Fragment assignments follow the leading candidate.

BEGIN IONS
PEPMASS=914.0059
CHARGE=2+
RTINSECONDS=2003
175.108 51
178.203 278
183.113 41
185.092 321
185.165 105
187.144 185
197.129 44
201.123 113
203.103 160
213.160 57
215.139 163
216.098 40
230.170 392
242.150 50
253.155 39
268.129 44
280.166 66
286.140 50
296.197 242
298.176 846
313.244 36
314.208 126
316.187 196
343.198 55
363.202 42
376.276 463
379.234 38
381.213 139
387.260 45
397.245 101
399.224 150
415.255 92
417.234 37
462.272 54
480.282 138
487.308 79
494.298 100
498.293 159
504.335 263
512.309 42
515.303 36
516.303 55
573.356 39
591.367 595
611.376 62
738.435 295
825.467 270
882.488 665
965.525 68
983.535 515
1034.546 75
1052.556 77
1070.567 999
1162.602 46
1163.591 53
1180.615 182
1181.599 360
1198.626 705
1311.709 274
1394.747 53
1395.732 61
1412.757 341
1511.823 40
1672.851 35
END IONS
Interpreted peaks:
- 175.108: a2
- 183.113: VT-H2O internal
- 185.092: b2-H2O
- 185.165: LV-CO internal
- 187.144: TL-CO internal
- 197.129: TL-H2O internal
- 201.123: VT internal
- 203.103: b2
- 213.160: LV internal
- 215.139: TL internal
- 216.098: QS internal
- 230.170: cleaved tag
- 242.150: IQ internal
- 296.197: TLV-H2O internal
- 298.176: b3-H2O
- 314.208: TLV internal
- 316.187: b3
- 343.198: TIQ internal
- 376.276: y1
- 387.260: a4
- 397.245: b4-H2O
- 415.255: b4
- 487.308: y2-NH3
- 498.293: b5-H2O
- 504.335: y2
- 516.303: b5
- 573.356: y3-H2O
- 591.367: y3
- 611.376: b6-H2O
- 738.435: y4
- 825.467: y5
- 882.488: y6
- 965.525: y7-H2O
- 983.535: y7
- 1052.556: y8-H2O
- 1070.567: y8
- 1180.615: y9-H2O
- 1181.599: y9-NH3
- 1198.626: y9
- 1311.709: y10
- 1394.747: y11-H2O
- 1395.732: y11-NH3
- 1412.757: y11
- 1511.823: y12
Candidates:
  TTLVTIQSTGSFSQK(tmt) (confidence 99%)
Monoisotopic mass: 1825.9988 Da; Intensity explained: 87%; Bonds covered: 13 of 14; Protein's organism: Mus musculus; Measured neutral mass: 1825.997 Da; Order not shown by the fragments: none

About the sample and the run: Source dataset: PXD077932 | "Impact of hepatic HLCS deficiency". Sample: Mus musculus. Recorded for this sample: run type: fraction series; material: liver; genotype: Hlcs floxed; time: 24 h fasted; tmt mix: eGFP-injected control and iCre-injected Hlcs liver knockout; fraction: 1. The digesting enzyme was trypsin. Measured on Orbitrap Fusion Lumos (HCD).